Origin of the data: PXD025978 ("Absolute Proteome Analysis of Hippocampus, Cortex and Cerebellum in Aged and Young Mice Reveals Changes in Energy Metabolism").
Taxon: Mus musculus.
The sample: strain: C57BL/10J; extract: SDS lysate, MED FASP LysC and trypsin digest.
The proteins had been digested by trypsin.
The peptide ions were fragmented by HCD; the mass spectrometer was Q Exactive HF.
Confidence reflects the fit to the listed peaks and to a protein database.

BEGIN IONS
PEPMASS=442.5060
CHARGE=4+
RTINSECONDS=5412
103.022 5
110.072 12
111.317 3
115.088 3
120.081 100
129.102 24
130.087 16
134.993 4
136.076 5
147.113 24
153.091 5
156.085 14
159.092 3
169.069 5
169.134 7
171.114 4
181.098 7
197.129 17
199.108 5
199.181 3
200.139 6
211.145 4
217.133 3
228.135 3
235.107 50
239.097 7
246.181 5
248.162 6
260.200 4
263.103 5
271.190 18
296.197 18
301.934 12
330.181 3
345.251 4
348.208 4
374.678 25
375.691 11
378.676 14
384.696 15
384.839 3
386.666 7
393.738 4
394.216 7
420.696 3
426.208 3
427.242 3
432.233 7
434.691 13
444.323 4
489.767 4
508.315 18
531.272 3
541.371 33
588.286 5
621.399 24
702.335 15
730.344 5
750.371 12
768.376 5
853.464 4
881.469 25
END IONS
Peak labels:
120.081 → imm. F
541.371 → y5
881.469 → b7
147.113 → y1
129.102 → y1-H2O
271.190 → y5^2
296.197 → internal PVV
197.129 → internal PV
130.087 → y1-NH3
384.696 → b6^2
750.371 → b6-H2O
110.072 → imm. H
375.691 → b6-H2O^2
432.233 → b7-H2O^2
181.098 → internal PT-H2O
169.134 → internal PV-CO
199.108 → internal PT
768.376 → b6
246.181 → y2
489.767 → b8^2
171.114 → internal PT-CO
211.145 → internal LP
444.323 → y4
345.251 → y3
Best match: HREMLTLPTFPVVVK
Probability: 99%
Modifications: none | Elemental formula: C82H135N21O20S | Precursor error: +2.0 ppm | Bond coverage: 8 of 14 | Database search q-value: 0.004 | Termini: one end was not made by the enzyme | Order taken from the database: H1-T6, T9-F10